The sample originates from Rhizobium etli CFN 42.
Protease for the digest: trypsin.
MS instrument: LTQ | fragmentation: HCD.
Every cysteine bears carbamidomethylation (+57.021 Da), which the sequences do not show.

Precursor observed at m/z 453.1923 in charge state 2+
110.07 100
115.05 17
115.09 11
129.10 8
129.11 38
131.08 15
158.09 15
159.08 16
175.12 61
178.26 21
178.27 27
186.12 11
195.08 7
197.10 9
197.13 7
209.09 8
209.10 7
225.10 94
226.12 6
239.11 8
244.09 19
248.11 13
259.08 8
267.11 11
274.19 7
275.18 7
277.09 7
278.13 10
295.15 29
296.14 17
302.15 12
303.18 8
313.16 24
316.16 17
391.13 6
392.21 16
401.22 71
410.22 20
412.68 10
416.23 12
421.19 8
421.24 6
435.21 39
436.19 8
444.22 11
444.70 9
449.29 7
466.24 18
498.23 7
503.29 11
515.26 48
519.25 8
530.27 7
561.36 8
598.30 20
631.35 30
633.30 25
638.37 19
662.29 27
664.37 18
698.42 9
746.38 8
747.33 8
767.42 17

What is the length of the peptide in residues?
Residue count: 8.

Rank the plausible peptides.
GGEM[Oxidation]NPER, probability 0.99

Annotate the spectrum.
175.12 y1; 401.22 y3; 515.26 y4; 662.29 y5; 115.05 b2; 244.09 b3; 391.13 b4; 158.09 y1-NH3; 498.23 y4-NH3; 598.30 y5-CH4SO; 421.19 precursor-CH4SO^2+

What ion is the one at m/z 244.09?
The peak at m/z 244.09 is the ion b3, which here means the first 3 residues (GGE), charge 1+.

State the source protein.
Cobalamin synthesis protein, P47K family (RHE_CH03625, Q2K456), residues 276 to 283.

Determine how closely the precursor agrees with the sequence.
By calculation the m/z is 453.1927, which means an error of -0.9 ppm.

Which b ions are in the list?
b2, b3 and b4.